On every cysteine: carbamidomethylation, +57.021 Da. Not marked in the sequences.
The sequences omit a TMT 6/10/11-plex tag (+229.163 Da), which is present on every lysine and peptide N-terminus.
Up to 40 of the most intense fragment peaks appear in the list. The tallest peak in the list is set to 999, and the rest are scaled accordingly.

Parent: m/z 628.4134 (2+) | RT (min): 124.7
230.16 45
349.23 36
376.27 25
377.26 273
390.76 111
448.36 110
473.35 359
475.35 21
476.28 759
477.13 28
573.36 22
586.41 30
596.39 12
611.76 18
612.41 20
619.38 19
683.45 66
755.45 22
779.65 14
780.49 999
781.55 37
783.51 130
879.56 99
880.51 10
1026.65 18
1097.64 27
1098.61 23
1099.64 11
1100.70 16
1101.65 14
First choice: FVPPIPK
Posterior probability: 99%
Mods: only the fixed ones | Formula: C57[13C]8H104N10[15N]2O12 | Calculated monoisotopic mass: 1254.8106 Da | Mass error: +1.3 ppm | Matched intensity: 92% | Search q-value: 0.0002 | From protein: Fidgetin-like protein 1 (FIGNL1, Q6PIW4) | Stretches of unproven order: none
Peak identities: 376.27 y1+, 473.35 y2+, 586.41 y3+, 683.45 y4+, 780.49 y5+, 390.76 y5++, 879.56 y6+, 377.26 b1+, 476.28 b2+, 573.36 b3+, 783.51 b5+, 880.51 b6+, 349.23 a1+, 448.36 a2+, 755.45 a5+, 477.13 b2+ isotope, 781.55 y5+ isotope

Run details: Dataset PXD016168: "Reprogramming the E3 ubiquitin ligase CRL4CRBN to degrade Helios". The sample was sourced from Homo sapiens. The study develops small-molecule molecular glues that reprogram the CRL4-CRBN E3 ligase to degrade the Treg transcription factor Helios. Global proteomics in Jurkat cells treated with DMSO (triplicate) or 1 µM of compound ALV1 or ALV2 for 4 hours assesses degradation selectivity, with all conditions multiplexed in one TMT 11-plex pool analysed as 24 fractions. The sample: run type: fraction series; strain: Jurkat; material: cells; health: T-cell acute lymphoblastic leukemia cell line; time: 4 hours; tmt channels: vehicle (DMSO) x3, ALV1 1 µM, ALV2 1 µM; fraction: 4. Cleaved with trypsin. Fragmentation was carried out by CID, with Orbitrap Fusion Lumos as the instrument. Fragment tolerance: 0.5 m/z.